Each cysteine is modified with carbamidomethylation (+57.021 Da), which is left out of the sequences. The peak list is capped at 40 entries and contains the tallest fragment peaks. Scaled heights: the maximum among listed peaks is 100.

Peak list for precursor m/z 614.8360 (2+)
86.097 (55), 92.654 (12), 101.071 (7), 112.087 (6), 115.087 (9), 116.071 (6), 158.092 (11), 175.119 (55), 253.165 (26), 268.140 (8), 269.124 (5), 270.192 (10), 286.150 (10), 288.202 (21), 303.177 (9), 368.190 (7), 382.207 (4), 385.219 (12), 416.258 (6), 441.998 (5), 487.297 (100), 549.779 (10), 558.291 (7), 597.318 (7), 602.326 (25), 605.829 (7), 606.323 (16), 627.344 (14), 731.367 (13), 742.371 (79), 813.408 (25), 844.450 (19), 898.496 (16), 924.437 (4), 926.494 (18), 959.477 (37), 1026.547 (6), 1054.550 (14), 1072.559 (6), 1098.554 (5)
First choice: IRDLEDALQR
Estimated probability: 0.99
Formula: C51H89N17O18
Explained intensity: 87%
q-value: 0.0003
Observed mass: 1227.657 Da
Peak labels:
imm. L/I	86.097
imm. Q	101.071
imm. R-NH3	112.087
y1-NH3	158.092
y1	175.119
b2-NH3	253.165
b2	270.192
y2-NH3	286.150
y2	303.177
b3-NH3	368.190
b3	385.219
y3	416.258
y4	487.297
y9-NH3^2+	549.779
y9^2+	558.291
y5	602.326
precursor-H2O^2+	605.829
precursor-NH3^2+	606.323
b5	627.344
y6	731.367
b6	742.371
b7	813.408
y7	844.450
a8	898.496
b8	926.494
y8	959.477
b9	1054.550
y9-NH3	1098.554

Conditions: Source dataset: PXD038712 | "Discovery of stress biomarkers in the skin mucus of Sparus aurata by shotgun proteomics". Sample: Sparus aurata. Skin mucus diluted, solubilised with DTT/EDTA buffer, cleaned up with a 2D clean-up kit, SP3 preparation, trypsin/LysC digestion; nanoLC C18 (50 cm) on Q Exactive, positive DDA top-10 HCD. Sample details: material: skin mucus; treatment: hypoxia. The proteins were cleaved with trypsin. Mass spectrometer used: Q Exactive.